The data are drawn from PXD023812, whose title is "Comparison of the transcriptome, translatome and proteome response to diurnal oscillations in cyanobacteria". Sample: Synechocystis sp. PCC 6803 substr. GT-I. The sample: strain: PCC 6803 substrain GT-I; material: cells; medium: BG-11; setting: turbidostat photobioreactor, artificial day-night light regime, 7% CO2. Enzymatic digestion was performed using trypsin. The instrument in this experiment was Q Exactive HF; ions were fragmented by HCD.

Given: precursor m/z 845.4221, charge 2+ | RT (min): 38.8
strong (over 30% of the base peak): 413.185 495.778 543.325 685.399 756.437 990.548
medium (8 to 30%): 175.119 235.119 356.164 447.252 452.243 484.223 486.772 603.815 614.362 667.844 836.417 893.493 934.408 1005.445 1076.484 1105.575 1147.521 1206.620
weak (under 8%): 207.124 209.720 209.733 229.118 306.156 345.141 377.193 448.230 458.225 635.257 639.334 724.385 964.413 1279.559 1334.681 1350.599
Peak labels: 175.119 = y1 +R | 543.325 = y5 | 614.362 = y6 +A | 685.399 = y7 +A | 756.437 = y8 +A | 893.493 = y9 +H | 447.252 = y9(2+) | 990.548 = y10 +P | 495.778 = y10(2+) | 1105.575 = y11 +D | 1206.620 = y12 +T | 603.815 = y12(2+) | 639.334 = y13(2+) +A | 1334.681 = y14 +G | 667.844 = y14(2+) | 724.385 = y15(2+) +I | 356.164 = b3 +(-17.03)-QMI | 413.185 = b4 +G | 484.223 = b5 +A | 934.408 = b9 | 1005.445 = b10 +A | 1076.484 = b11 +A | 1147.521 = b12 +A | 486.772 = y10-18(2+) | 836.417 = precursor-18(2+) | 207.124 = internal-PH-28 | 235.119 = internal-PH | 306.156 = internal-PHA | 345.141 = internal-GATD | 377.193 = internal-PHAA | 448.230 = internal-PHAAA
Putative peptide: (-17.03)-QMIGATDPHAAAPGTIR - 0.99
Mods: cyclisation to pyroglutamate on the N-terminus
Chemical formula: C72H116N22O23S
Monoisotopic mass: 1688.8304 Da
Matched intensity: 92%
Bond coverage: 12 of 16
Protein match: Nucleoside diphosphate kinase (ndk, P74494)
Protein positions: 86-102
Organism: Synechocystis sp.